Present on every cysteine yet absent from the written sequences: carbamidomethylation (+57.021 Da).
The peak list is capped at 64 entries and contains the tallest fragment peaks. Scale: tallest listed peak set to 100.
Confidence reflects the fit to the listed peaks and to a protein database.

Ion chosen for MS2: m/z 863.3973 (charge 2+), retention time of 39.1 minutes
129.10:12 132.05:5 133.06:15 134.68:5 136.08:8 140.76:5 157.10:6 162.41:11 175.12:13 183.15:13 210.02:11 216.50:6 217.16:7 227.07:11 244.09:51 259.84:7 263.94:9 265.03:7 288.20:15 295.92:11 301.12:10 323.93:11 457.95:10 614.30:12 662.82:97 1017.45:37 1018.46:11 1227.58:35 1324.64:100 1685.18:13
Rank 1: DQGTPPICYNYEIR - very strong
Molecular formula: C75H112N20O25S
Precursor mass error: -1.6 ppm
Cleavages seen: 7 of 13
Taxon: Salmo salar
Fragment matches: 136.08 (imm(Y)), 175.12 (y1), 227.07 (b2-17), 244.09 (b2), 288.20 (y2), 301.12 (b3), 614.30 (y9^2+), 662.82 (y10^2+), 1017.45 (y7), 1227.58 (y9), 1324.64 (y10)

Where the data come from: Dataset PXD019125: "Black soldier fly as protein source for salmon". The sample was taken from Salmo salar. The sample: material: skin mucus; time: 7 weeks of feeding. Digest: trypsin. Setup: Q Exactive, HCD.